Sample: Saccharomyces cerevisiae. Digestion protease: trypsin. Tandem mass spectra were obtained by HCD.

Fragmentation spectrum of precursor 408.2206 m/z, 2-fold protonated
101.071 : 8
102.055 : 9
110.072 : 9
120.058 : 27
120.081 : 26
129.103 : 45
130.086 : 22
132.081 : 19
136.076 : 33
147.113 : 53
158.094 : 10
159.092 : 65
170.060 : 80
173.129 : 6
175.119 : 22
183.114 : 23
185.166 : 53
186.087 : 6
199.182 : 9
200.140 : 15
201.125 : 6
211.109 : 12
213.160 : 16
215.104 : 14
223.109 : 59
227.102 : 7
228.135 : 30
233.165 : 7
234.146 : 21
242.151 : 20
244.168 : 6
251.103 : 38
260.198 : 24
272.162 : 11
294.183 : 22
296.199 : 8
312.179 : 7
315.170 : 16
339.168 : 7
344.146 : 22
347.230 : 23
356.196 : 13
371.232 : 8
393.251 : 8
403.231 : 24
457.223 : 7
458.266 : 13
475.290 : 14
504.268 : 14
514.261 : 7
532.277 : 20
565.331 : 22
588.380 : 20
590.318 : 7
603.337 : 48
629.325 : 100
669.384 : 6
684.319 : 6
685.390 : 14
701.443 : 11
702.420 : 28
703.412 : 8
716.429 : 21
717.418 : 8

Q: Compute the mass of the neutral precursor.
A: Computed: 814.427 Da. Method: (m/z − 1.00728) × 2.

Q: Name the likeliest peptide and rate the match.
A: SYTAVFK - 0.90

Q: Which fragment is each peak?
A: y(1) 147.113; y(2) 294.183; y(3) 393.251; y(5) 565.331; b(2) 251.103; y(1)-H2O 129.103; y(1)-NH3 130.086; a(2) 223.109; int(TAV) 272.162; F immonium 120.081; Y immonium 136.076

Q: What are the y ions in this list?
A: y1, y2, y3 and y5.